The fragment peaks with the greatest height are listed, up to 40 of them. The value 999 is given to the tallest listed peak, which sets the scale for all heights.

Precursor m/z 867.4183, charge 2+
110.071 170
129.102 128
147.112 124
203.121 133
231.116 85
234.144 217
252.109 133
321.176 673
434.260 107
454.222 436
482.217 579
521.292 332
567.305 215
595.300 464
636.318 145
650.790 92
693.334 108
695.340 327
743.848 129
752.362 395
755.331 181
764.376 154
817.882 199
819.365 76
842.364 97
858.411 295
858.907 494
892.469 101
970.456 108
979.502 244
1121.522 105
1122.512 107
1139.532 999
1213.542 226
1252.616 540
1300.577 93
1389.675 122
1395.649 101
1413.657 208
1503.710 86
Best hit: VMNHIC[+57.0215]SKQDSISSK
Reliability: 99%
Other contenders: none found
PTMs: carbamidomethylation on C6
Elemental formula: C70H120N22O25S2
From protein: Afamin (AFM, P43652)
Residues: 284-298
Species: Homo sapiens
Measured neutral mass: 1732.822 Da
Residues the ladder does not order: none
Matched peaks:
110.071 170 imm. H
129.102 128 y1-H2O
147.112 124 y1
203.121 133 a2
231.116 85 b2
234.144 217 y2
252.109 133 NH internal
321.176 673 y3
434.260 107 y4
454.222 436 a4
482.217 579 b4
521.292 332 y5
567.305 215 a5
595.300 464 b5
636.318 145 y6
650.790 92 b11++
693.334 108 none
695.340 327 y12++
743.848 129 y13-NH3++
752.362 395 y13++
755.331 181 b6
764.376 154 y7
817.882 199 y14++
819.365 76 none
842.364 97 b7
858.411 295 precursor-H2O++
858.907 494 precursor-NH3++
892.469 101 y8
970.456 108 b8
979.502 244 y9
1121.522 105 y10-H2O
1122.512 107 y10-NH3
1139.532 999 y10
1213.542 226 b10
1252.616 540 y11
1300.577 93 b11
1389.675 122 y12
1395.649 101 b12-H2O
1413.657 208 b12
1503.710 86 y13

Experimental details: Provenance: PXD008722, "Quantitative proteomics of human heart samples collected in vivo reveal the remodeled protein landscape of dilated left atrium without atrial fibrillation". Organism of origin: Homo sapiens. Experimental condition: material: right atrium biopsy; clinical group: mitral valve regurgitation; fraction: 3. Protein digestion was performed with trypsin. Instrument used: Q Exactive. Fragmentation used: HCD.